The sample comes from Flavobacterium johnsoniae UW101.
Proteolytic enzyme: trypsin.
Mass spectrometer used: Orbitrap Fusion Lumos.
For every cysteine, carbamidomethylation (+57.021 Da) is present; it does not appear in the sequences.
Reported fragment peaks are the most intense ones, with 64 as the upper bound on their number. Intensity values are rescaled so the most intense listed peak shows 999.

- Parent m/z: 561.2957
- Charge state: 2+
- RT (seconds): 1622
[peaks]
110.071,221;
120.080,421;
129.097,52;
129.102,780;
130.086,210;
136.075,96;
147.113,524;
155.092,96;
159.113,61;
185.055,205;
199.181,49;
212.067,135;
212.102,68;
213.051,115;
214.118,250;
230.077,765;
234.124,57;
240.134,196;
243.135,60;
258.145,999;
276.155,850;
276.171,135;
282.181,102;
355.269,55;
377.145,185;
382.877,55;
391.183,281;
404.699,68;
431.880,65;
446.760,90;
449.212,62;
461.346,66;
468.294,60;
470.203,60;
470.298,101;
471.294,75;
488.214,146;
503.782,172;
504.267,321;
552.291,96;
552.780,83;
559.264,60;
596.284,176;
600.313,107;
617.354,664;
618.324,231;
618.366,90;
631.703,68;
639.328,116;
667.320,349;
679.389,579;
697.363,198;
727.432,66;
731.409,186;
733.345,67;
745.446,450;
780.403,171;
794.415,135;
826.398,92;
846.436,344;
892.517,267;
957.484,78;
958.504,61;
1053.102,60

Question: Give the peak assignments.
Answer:
120.080,imm. F
129.102,y1-H2O
130.086,y1-NH3
147.113,y1
212.067,b2-H2O
213.051,b2-NH3
230.077,b2
258.145,y2-H2O
276.155,y2
276.171,int FK
355.269,int KLI
377.145,b3
391.183,y3
446.760,y7++
470.298,int KLID
488.214,b4-NH3
503.782,y8++
504.267,y4
552.291,p-H2O++
552.780,p-NH3++
600.313,b5-H2O
617.354,y5
618.324,b5
727.432,y6-H2O
731.409,b6
745.446,y6
846.436,b7
892.517,y7

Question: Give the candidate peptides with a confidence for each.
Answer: DNFKLIDEK
Conf.: almost certain, 99%